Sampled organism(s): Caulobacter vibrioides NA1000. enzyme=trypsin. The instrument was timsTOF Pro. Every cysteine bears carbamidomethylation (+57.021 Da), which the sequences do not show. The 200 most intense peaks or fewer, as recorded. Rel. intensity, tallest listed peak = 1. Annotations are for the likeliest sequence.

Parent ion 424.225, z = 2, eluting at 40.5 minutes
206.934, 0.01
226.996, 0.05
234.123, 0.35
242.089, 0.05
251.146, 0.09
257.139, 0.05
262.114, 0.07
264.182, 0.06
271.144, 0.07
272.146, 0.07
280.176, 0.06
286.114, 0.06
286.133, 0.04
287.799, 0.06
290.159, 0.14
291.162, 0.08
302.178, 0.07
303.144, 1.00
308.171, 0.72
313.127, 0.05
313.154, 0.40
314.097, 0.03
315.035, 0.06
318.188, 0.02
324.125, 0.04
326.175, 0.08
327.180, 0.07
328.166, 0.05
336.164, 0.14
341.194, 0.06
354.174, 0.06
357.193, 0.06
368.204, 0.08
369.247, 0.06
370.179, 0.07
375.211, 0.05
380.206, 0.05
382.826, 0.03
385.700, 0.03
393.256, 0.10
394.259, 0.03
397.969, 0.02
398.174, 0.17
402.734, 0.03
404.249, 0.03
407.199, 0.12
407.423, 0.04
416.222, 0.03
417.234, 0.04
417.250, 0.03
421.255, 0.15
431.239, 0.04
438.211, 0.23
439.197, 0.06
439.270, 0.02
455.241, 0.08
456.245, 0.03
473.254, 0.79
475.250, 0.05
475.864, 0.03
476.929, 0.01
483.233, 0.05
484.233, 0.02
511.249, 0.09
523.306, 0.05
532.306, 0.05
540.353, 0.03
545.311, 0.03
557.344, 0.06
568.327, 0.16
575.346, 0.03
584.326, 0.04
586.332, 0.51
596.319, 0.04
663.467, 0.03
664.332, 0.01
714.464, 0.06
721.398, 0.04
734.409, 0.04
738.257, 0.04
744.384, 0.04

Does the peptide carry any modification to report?
No modification to report.

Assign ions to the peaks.
303.144 -> y2+ +HF, 416.222 -> y3+ +I, 473.254 -> y4+ +G, 586.332 -> y5+ +I, 262.114 -> b2+ +NF, 545.311 -> b5+ +IGI, 455.241 -> y4-H2O+, 357.193 -> b3-H2O+, 234.123 -> a2+, 308.171 -> internal-GIH, 421.255 -> internal-IGIH, 456.245 -> y4-H2O+ isotope

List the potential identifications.
NFIGIHF - good

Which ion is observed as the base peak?
The peak at m/z 303.144 comes from y2+, that is, the last 2 residues (HF), charge 1+.

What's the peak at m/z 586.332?
m/z 586.332 is assigned as y5+, that is, the last 5 residues (IGIHF), charge 1+.

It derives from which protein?
Multifunctional fatty acid oxidation complex subunit alpha FadJ (CCNA_00074, A0A0H3C4F3), residues 455 to 461.

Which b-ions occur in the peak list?
b2 and b5.